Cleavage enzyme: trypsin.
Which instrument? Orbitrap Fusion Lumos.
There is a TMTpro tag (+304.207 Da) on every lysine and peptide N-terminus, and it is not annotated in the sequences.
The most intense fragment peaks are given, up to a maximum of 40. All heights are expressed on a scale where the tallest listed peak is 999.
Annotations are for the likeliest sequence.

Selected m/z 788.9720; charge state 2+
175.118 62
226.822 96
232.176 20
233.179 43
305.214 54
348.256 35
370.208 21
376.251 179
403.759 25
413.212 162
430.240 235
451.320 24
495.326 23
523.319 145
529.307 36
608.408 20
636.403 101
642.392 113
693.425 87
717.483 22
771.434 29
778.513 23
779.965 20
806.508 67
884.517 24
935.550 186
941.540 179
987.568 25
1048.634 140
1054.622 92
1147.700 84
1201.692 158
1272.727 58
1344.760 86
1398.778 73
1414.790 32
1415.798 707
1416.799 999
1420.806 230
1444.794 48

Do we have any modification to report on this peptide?
Negative.

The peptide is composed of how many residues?
12 residues in total.

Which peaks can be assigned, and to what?
y1 +R at 175.12, y4 +PGT at 430.24, y5 +V at 529.31, y6 +L at 642.39, y7 +E at 771.43, y8 +L at 884.52, y9 +G at 941.54, y10 +I at 1054.62, y11 +F at 1201.69, b1 +A at 376.25, b2 +F at 523.32, b3 +I at 636.40, b4 +G at 693.43, b5 +L at 806.51, b6 +E at 935.55, b7 +L at 1048.63, b8 +V at 1147.70, y4-NH3 at 413.21, a1 at 348.26, a2 at 495.33, a3 at 608.41, a5 at 778.51, p-H2O^2 at 779.97, tag ion at 305.21

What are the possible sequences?
AFIGLELVPGTR [almost certain, 99%]

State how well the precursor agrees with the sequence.
The theoretical value, m/z 788.9727, yields a relative error of -0.9 ppm.